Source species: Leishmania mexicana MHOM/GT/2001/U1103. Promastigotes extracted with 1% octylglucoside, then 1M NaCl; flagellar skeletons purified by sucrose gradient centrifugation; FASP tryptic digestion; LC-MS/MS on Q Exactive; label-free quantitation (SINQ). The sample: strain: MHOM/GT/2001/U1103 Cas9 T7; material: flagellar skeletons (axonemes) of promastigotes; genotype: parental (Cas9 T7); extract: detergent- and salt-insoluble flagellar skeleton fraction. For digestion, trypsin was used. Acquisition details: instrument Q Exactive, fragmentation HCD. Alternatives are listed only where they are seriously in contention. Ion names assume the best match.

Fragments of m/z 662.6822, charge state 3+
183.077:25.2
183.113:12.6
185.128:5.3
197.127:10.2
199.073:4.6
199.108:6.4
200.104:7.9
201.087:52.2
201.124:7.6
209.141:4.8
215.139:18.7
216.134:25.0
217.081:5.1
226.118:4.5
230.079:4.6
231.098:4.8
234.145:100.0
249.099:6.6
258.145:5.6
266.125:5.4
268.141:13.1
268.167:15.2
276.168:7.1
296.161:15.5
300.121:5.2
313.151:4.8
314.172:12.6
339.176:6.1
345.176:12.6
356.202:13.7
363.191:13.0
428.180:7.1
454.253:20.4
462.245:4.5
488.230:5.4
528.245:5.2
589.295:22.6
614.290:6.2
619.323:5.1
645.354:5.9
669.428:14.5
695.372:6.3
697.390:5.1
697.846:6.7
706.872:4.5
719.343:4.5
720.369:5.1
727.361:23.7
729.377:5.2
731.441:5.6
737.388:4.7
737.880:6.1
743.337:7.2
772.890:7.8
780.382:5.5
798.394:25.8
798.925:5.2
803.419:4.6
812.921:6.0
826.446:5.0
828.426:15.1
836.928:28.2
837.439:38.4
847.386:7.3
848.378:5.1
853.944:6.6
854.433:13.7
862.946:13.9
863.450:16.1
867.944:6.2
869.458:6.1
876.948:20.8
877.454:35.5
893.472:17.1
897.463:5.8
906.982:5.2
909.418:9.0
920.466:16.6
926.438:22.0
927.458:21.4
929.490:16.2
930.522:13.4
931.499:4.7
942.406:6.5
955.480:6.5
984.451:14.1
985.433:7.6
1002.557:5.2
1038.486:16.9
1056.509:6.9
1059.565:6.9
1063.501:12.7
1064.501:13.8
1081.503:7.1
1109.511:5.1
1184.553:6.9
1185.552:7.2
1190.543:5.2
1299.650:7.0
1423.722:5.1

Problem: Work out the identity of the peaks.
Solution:
mz,ion
234.145,y2
363.191,y3
731.441,y6
930.522,y8
1059.565,y9
737.388,y12++
836.928,y14++
893.472,y15++
201.087,b2
314.172,b3
927.458,b8
1056.509,b9
876.948,b15++
920.466,b16++
216.134,y2-H2O
345.176,y3-H2O
1299.650,y11-H2O
828.426,y14-NH3++
183.077,b2-H2O
296.161,b3-H2O
1038.486,b9-H2O
1109.511,b10-H2O
697.846,b12-NH3++
803.419,b14-H2O++
867.944,b15-H2O++
356.202,internal-AQR
877.454,b15++ isotope

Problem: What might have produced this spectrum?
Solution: EAIAQREEEAQRVLESK
Certainty: firm
Close rivals: none in contention

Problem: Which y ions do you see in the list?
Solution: y2, y3, y6, y8, y9, y12, y14 and y15.